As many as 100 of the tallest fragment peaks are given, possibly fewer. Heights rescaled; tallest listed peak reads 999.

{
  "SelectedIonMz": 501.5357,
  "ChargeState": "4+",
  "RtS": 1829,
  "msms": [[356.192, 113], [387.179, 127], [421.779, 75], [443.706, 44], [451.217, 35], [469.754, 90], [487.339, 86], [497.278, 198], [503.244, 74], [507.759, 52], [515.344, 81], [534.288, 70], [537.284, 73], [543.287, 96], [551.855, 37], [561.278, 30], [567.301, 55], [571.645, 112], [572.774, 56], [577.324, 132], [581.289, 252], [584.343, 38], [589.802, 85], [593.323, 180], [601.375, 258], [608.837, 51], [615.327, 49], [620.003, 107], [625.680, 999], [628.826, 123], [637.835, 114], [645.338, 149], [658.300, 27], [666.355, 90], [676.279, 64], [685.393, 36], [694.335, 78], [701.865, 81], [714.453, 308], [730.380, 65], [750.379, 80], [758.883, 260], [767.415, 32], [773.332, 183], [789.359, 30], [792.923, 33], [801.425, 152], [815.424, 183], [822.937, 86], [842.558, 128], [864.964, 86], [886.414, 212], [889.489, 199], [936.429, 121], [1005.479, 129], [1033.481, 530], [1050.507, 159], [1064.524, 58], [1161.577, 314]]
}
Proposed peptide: KPGMTRDDLFKINAGIVK
How sure: 0.90
Modifications: none
Formula: C89H151N25O25S
Theoretical neutral mass: 2002.1034 Da
Neutral mass: 2002.114 Da
Residues whose order the peaks leave open: G3-D8, N13-G15, I16-K18
Peak identities: 356.192: internal-INAG, 421.779: y(8)(2+), 451.217: b(8)(2+), 497.278: p-NH3(4+), 507.759: b(9)(2+), 551.855: y(10)(2+), 572.774: b(10)-NH3(2+), 581.289: b(10)(2+), 584.343: y(6)-NH3, 593.323: y(16)(3+), 601.375: y(6), 625.680: y(17)(3+), 645.338: b(11)(2+), 658.300: internal-PGMTRD, 714.453: y(7), 750.379: b(13)-NH3(2+), 822.937: b(15)(2+), 842.558: y(8), 889.489: y(16)(2+), 1161.577: b(10)

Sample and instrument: Source organism: Arabidopsis thaliana. The sample: strain: Col-0; time: 2.5 weeks growth; medium: soil, 16 hour photoperiod. The peptides result from digestion with trypsin. Recorded on Q Exactive.